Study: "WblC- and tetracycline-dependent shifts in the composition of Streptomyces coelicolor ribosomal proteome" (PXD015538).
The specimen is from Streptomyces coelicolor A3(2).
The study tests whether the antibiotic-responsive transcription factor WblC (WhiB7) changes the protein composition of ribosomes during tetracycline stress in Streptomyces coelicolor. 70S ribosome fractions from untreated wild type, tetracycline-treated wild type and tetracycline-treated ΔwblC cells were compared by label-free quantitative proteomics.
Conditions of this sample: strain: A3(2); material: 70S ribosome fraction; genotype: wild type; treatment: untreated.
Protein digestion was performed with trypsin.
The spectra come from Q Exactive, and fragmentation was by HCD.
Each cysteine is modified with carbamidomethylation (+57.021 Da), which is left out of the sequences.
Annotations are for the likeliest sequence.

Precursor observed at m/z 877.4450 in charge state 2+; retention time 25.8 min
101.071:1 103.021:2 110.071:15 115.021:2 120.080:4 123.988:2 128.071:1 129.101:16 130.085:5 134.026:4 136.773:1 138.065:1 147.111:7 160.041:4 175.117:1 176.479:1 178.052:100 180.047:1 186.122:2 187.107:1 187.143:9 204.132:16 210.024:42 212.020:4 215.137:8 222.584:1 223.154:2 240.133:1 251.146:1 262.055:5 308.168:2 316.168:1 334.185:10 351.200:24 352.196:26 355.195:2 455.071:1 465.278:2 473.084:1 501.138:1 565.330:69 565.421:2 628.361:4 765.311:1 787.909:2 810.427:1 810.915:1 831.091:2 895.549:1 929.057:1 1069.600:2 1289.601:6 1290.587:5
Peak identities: y1 (147.11); y6 (765.31); y12 (1289.60); b2 (215.14); b3 (352.20); b4 (465.28); y1-H2O (129.10); y1-NH3 (130.09); b3-H2O (334.19); a2 (187.14); PTGV internal (355.20); Q immonium (101.07); H immonium (110.07)
Call: ITHIPTGVVASCQNEK
Reliability: 90%
Mods: only the fixed ones; Calculated monoisotopic mass: 1752.8829 Da; Matched intensity: 26%